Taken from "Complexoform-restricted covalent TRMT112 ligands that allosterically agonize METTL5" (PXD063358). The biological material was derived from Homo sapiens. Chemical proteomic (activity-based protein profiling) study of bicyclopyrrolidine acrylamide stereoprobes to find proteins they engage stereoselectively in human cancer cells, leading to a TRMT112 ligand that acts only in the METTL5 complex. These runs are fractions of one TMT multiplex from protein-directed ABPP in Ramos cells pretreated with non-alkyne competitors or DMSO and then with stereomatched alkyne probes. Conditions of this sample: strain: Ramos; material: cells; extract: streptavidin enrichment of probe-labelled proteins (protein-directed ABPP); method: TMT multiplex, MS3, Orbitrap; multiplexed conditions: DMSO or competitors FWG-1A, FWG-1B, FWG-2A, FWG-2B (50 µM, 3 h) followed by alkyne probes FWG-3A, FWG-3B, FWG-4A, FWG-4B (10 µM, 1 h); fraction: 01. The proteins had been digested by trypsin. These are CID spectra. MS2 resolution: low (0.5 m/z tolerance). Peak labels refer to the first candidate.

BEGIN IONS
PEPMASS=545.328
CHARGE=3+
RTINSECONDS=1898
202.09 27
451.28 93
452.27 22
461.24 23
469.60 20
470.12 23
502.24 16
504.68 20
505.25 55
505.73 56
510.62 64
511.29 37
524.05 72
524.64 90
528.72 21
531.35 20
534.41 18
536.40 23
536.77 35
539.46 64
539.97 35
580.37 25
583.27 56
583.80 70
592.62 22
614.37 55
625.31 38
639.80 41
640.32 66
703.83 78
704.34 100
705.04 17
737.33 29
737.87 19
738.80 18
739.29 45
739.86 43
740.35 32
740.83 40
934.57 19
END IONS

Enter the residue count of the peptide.
Its length is 11 residues.

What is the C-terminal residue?
Lysine [K].

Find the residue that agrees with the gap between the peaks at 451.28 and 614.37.
Delta = 163.09; match: tyrosine (Y) (residue mass 163.06).

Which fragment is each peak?
- y1, 451.28
- y2, 614.37
- y6^2, 505.73
- y7^2, 583.27
- y8^2, 640.32
- y9^2, 703.83
- b5, 625.31
- b9^2, 510.62
- b10^2, 592.62
- precursor-18^3, 539.46
- y1 iso1, 452.27

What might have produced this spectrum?
LNQIRPGLQYK(+304.21) (high)

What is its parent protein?
Spermatid perinuclear RNA-binding protein (STRBP, Q96SI9), residues 395 to 405.

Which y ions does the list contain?
y1, y2, y6, y7, y8 and y9.

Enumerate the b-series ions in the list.
b5, b9 and b10.